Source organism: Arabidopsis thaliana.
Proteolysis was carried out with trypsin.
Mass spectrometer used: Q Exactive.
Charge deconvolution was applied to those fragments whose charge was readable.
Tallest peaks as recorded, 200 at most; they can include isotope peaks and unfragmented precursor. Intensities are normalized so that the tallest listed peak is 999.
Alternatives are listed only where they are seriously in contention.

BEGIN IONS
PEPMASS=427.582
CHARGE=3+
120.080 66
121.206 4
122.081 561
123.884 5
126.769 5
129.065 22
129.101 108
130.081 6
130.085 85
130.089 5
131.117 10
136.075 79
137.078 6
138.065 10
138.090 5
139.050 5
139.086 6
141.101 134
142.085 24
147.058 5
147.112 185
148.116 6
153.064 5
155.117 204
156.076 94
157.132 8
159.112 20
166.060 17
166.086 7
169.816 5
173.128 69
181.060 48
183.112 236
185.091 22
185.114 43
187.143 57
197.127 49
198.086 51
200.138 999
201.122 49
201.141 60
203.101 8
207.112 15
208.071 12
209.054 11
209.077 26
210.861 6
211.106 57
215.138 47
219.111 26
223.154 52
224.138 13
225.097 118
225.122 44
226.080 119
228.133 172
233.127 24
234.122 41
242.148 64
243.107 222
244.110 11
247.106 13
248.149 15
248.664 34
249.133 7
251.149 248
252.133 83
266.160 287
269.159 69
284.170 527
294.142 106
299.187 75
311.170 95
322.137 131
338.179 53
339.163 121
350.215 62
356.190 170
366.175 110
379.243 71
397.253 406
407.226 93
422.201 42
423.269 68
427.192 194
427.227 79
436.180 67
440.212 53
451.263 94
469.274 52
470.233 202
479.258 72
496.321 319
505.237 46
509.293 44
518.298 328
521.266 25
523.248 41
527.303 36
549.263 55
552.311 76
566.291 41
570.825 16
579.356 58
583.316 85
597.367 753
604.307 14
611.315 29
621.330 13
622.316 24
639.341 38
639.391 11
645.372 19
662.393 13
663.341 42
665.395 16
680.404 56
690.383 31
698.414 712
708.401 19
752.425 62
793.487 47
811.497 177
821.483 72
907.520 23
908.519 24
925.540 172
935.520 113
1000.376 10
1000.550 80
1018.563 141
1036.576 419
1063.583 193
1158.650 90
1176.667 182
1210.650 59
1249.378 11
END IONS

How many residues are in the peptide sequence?
The peptide has 11 residues.

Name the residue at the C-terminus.
Lysine, K.

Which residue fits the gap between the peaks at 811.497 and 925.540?
For a gap of 114.043, the match is asparagine (N), with residue mass 114.043.

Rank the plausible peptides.
NIQNLTTVLHK, confident

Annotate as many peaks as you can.
- 129.101: y1-H2O
- 130.085: y1-NH3
- 147.112: y1
- 148.116: y1 iso1
- 173.128: int TV-CO
- 183.112: int TV-H2O
- 185.091: int TT-H2O
- 187.143: int LT-CO
- 197.127: int LT-H2O
- 200.138: a2
- 201.122: int TV
- 201.141: a2 iso1
- 203.101: int TT
- 211.106: b2-NH3
- 215.138: int LT
- 223.154: int LH-CO
- 228.133: b2
- 242.148: int IQ
- 243.107: int QN
- 244.110: int QN iso1
- 248.664: y4++
- 251.149: int LH
- 266.160: y2-H2O
- 284.170: y2
- 299.187: y5++
- 338.179: b3-H2O
- 339.163: b3-NH3
- 350.215: int VLH
- 356.190: b3
- 379.243: y3-H2O
- 397.253: y3
- 451.263: int TVLH
- 469.274: int IQNL
- 470.233: b4
- 496.321: y4
- 518.298: y9-H2O++
- 527.303: y9++
- 566.291: b5-NH3
- 579.356: y5-H2O
- 583.316: b5
- 597.367: y5
- 680.404: y6-H2O
- 698.414: y6
- 793.487: y7-H2O
- 811.497: y7
- 908.519: y8-NH3
- 925.540: y8
- 1036.576: y9-NH3

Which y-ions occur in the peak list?
y1, y2, y3, y4, y5, y6, y7, y8 and y9.

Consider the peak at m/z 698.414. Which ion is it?
m/z 698.414 is assigned as y6, that is, the last 6 residues (TTVLHK), charge 1+.